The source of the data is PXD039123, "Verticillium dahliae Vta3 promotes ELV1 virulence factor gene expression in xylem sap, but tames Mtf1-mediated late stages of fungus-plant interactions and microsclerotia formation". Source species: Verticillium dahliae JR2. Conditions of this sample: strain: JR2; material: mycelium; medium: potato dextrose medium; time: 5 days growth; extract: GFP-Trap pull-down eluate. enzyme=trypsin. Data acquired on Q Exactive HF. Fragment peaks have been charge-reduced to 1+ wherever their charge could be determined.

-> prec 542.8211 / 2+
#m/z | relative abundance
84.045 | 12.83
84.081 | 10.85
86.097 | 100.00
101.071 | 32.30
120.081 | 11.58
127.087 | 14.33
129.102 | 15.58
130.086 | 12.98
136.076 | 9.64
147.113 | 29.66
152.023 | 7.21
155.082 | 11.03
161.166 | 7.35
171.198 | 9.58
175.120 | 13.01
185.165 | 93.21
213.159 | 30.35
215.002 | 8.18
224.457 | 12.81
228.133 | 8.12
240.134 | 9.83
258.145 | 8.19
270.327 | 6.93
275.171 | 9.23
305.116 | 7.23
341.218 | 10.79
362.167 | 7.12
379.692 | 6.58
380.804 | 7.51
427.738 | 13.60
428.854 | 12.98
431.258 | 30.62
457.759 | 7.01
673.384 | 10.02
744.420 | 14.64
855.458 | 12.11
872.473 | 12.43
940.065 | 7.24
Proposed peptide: VLQALEGVQK
Match confidence: high, 99%
Alternative assignments: none
Chemical formula: C48H85N13O15
Calculated mass: 1083.6288 Da
Error: -1.1 ppm
Organism: Verticillium dahliae
Peak annotations: 86.097 is Imm-L/I, 185.165 is a2, 101.071 is Imm-Q, 431.258 is y4, 213.159 is b2, 147.113 is y1, 129.102 is y1-H2O, 744.420 is y7, 427.738 is y8-H2O++, 130.086 is y1-NH3, 84.045 is Imm-E-H2O, 872.473 is y8, 855.458 is y8-NH3, 84.081 is Imm-K-NH3, 341.218 is b3, 673.384 is y6, 275.171 is y2, 258.145 is y2-NH3, 228.133 is int. VQ